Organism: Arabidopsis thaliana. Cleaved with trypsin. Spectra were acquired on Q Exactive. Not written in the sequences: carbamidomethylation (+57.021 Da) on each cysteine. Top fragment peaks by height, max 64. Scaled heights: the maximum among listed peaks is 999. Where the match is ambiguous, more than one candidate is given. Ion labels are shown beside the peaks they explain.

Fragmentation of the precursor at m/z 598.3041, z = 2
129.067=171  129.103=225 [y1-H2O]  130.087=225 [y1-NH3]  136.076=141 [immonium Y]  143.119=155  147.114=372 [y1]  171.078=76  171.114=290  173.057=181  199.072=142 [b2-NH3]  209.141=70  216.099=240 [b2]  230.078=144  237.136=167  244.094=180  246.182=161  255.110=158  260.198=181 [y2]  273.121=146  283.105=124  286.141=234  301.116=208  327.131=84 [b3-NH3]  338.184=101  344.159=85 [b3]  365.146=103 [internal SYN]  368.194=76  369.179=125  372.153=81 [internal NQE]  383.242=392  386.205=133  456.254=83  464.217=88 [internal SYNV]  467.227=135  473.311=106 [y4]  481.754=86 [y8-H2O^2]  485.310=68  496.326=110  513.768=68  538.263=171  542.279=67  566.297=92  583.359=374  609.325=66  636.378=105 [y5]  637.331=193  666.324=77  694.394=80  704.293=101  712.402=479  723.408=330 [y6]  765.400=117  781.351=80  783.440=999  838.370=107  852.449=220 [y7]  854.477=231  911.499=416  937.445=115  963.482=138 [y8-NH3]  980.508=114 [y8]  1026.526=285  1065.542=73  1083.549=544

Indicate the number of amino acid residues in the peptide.
Length: 10 residues.

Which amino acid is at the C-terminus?
It is lysine (K).

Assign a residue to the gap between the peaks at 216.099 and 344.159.
A gap of 128.060 fits glutamine (Q), residue mass 128.059.

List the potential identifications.
TNQESYNVIK (prob. 0.99)

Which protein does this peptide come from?
glutamate-1-semialdehyde 2,1-aminomutase (AT9943_LOCUS13094, A0A7G2ESI9), residues 53 to 62 (shared; other genes: 3).